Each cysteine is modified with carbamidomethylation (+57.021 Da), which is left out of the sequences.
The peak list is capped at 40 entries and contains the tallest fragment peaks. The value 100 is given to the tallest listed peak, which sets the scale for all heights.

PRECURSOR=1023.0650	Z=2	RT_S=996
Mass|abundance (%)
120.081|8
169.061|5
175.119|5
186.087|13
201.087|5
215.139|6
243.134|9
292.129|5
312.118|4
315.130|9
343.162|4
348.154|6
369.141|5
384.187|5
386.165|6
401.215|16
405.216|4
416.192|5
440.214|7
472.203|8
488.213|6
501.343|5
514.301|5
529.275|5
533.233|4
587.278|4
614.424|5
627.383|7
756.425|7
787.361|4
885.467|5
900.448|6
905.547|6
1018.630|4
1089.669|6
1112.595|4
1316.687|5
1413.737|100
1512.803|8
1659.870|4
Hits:
1) LENDLEELALYQIQLLK - 0.90
Elemental formula: C93H153N21O30
Calculated mass: 2044.1092 Da
Precursor error: +3.0 ppm
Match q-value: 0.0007
Assignments: 243.134 [b2], 472.203 [b4], 215.139 [a2], 905.547 [y7], 1089.669 [y9], 614.424 [y5], 501.343 [y4], 1018.630 [y8]

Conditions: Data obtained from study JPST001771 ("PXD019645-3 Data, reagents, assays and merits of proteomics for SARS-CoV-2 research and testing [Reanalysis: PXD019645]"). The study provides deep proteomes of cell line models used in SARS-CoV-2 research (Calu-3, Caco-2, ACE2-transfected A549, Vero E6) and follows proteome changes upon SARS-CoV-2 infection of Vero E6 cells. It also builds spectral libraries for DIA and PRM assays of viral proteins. Sample details: material: cells. Enzymatic digestion was performed using trypsin. Instrument used: Orbitrap Fusion Lumos.